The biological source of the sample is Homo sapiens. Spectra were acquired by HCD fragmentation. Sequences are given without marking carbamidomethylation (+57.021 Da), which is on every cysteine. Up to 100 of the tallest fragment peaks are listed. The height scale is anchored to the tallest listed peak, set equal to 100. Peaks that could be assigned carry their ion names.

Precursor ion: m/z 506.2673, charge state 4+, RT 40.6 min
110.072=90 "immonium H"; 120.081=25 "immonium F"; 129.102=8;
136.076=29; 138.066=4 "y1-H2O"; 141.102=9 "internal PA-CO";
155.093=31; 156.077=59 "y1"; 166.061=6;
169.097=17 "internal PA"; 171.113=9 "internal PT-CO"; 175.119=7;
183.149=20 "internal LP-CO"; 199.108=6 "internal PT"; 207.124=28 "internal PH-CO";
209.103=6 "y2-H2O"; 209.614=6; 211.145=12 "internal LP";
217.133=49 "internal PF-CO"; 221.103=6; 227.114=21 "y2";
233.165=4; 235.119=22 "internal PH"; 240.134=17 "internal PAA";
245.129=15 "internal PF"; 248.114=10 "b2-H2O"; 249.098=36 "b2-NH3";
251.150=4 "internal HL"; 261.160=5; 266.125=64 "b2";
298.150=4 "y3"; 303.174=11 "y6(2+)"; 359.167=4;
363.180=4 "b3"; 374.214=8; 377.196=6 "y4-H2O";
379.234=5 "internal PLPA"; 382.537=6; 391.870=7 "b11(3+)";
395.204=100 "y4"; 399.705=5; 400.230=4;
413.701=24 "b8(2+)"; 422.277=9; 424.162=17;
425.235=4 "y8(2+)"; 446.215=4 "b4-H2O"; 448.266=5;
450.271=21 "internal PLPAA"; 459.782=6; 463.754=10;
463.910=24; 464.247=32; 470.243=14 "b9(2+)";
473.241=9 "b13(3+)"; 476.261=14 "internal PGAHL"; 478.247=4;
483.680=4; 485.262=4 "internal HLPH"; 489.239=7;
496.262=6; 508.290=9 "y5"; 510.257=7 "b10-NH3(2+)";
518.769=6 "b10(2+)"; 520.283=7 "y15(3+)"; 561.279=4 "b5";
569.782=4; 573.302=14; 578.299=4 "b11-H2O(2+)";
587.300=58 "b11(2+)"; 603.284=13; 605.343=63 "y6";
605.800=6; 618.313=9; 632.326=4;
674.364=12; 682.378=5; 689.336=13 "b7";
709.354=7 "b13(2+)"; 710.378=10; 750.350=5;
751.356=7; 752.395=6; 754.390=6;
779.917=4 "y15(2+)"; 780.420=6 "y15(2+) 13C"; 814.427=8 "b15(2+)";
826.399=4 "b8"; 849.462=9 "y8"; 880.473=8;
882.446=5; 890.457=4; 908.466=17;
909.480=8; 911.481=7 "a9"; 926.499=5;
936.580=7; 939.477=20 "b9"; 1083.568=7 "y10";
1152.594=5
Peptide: HQPTPGAHLPHPFPLPAAH
Est. probability: 99%
Monoisotopic mass: 2021.0384 Da | Matched intensity: 71% | Cleavages seen: 15 of 18 | Measured neutral mass: 2021.040 Da | Order taken from the database: H1-Q2, G6-A7, P12-F13